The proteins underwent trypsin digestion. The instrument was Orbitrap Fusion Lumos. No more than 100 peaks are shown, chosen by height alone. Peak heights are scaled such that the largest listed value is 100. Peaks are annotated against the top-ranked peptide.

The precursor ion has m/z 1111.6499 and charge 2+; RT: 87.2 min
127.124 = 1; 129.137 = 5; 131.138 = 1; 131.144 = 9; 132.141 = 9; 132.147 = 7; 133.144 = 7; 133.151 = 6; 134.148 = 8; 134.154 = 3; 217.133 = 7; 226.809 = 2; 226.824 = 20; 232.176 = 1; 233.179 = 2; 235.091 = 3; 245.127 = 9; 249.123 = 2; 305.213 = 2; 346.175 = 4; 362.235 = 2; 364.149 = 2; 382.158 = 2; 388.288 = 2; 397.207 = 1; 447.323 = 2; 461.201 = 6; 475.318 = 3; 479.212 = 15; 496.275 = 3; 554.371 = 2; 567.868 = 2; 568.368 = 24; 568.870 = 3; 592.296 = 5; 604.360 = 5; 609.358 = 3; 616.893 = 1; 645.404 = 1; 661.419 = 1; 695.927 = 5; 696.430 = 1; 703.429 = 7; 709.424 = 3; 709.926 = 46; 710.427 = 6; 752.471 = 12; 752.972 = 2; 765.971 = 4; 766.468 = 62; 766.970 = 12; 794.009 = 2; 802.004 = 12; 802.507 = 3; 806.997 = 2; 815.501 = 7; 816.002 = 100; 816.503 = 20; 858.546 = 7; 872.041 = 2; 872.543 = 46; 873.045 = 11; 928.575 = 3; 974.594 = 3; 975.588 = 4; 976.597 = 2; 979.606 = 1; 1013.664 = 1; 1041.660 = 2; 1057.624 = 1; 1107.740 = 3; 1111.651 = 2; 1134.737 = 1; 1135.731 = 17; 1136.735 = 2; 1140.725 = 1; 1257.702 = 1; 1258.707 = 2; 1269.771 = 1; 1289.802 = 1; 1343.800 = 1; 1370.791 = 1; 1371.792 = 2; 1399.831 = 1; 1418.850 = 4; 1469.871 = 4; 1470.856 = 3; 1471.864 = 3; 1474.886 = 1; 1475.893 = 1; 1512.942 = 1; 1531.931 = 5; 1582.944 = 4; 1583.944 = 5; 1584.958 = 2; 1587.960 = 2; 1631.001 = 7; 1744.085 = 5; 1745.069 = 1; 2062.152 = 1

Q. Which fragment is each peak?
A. 816.002 [b10²⁺], 766.468 [b9²⁺], 709.926 [b8²⁺], 872.543 [b11²⁺], 816.503 [b10²⁺ M+1], 1135.731 [b5], 479.212 [y4], 766.970 [b9²⁺ M+1], 873.045 [b11²⁺ M+1], 132.141 [reporter], 131.144 [reporter], 245.127 [PF internal], 134.148 [reporter], 703.429 [b4], 1631.001 [b10], 132.147 [reporter], 217.133 [PF-CO internal], 133.144 [reporter], 461.201 [y4-H2O], 133.151 [reporter], 710.427 [b8²⁺ M+1], 129.137 [reporter], 604.360 [b3], 1531.931 [b9], 1744.085 [b11], 592.296 [y5], 346.175 [PFT internal], 1418.850 [b8], 496.275 [PGEIV internal], 235.091 [y2], 475.318 [b2], 134.154 [reporter], 1107.740 [a5], 609.358 [PGEIVI internal], 1136.735 [b5 M+1], 362.235 [b1], 305.213 [whole tag], 447.323 [a2], 382.158 [y3], 364.149 [y3-H2O], 806.997 [b10-H2O²⁺], 1111.651 [parent²⁺], 249.123 [FT internal], 397.207 [PGEI internal], 131.138 [reporter], 661.419 [EVK[TMTpro] internal], 127.124 [reporter], 645.404 [b7²⁺], 1289.802 [b7]

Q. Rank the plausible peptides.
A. [TMTpro]-GIEVK[TMTpro]PGEIVIPFTD (99%)